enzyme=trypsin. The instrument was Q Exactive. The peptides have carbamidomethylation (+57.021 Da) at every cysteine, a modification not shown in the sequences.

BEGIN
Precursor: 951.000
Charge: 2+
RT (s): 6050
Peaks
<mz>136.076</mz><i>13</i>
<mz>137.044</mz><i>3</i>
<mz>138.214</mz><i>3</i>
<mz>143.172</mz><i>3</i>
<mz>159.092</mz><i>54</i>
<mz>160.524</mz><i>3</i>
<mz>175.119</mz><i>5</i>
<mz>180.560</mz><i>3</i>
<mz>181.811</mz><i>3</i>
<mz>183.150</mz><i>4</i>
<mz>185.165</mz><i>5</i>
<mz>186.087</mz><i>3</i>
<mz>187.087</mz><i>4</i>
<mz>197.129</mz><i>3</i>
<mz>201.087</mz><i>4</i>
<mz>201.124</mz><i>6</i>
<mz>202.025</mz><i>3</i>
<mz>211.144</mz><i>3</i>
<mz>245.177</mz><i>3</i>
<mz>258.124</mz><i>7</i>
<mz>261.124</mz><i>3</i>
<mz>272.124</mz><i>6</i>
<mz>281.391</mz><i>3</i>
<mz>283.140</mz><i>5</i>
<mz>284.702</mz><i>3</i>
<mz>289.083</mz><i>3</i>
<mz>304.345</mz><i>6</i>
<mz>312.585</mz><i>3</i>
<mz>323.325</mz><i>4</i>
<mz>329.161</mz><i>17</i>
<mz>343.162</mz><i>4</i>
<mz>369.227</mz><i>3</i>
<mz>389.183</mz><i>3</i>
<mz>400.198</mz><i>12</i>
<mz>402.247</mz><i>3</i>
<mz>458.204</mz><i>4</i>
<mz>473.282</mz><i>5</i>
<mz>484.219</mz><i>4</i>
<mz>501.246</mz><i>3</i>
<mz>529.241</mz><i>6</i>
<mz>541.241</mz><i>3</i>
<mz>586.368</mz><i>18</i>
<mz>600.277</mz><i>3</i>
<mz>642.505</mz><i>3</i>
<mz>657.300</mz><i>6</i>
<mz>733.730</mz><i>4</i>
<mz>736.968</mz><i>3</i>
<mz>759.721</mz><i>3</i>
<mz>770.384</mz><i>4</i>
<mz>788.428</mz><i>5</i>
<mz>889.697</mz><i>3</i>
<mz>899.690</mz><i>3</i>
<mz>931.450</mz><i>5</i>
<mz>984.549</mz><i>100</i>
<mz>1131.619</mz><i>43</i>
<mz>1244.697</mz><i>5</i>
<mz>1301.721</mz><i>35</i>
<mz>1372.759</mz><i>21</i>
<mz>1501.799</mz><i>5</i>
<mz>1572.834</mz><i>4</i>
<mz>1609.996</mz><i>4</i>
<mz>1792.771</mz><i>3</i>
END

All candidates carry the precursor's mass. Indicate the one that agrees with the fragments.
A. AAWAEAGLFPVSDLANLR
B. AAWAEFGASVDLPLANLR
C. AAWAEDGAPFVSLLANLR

A, i.e. AAWAEAGLFPVSDLANLR. Count of matched b and y ions: 18 for A, 10 for B and 10 for C.

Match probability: 99%
Ion assignments: 159.092 (imm. W), 175.119 (y1), 186.087 (internal-AN), 197.129 (internal-PV), 201.087 (internal-AE), 258.124 (internal-AW), 272.124 (internal-AEA), 329.161 (b3), 400.198 (b4), 402.247 (y3), 458.204 (internal-AWAE), 473.282 (y4), 501.246 (a5), 529.241 (b5), 586.368 (y5), 600.277 (b6), 657.300 (b7), 770.384 (b8), 788.428 (y7), 984.549 (y9), 1131.619 (y10), 1244.697 (y11), 1301.721 (y12), 1372.759 (y13), 1501.799 (y14), 1572.834 (y15)